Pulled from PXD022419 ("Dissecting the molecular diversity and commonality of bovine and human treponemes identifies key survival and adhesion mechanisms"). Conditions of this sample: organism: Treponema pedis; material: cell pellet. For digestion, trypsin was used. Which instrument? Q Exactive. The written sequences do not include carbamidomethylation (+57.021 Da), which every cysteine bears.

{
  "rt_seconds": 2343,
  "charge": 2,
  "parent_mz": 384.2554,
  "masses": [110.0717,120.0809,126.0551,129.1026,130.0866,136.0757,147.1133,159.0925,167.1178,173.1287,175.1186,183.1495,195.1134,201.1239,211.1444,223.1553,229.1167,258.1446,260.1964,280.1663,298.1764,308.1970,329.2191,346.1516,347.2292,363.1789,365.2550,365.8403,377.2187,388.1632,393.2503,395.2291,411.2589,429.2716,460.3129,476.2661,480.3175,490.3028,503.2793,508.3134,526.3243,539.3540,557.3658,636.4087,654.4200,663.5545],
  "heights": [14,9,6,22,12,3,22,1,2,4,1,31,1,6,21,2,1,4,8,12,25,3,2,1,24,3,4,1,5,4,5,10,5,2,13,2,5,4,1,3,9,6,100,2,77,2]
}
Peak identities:
  147.1133 y1
  260.1964 y2
  347.2292 y3
  460.3129 y4
  557.3658 y5
  654.4200 y6
  211.1444 b2
  308.1970 b3
  508.3134 b5
  129.1026 y1-H2O
  130.0866 y1-NH3
  329.2191 y3-H2O
  539.3540 y5-H2O
  636.4087 y6-H2O
  490.3028 b5-H2O
  183.1495 a2
  480.3175 a5
  167.1178 internal PP-CO
  173.1287 internal LS-CO
  195.1134 internal PP
  201.1239 internal LS
  280.1663 internal PLS-H2O
  298.1764 internal PLS
  395.2291 internal PPLS
  411.2589 internal PLSL
Putative IDs:
* IPPLSLK, 0.99
Molecular formula: C37H66N8O9 | Precursor mass error: +1.3 ppm | Matched intensity: 84% | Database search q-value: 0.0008 | Neutral mass: 766.496 Da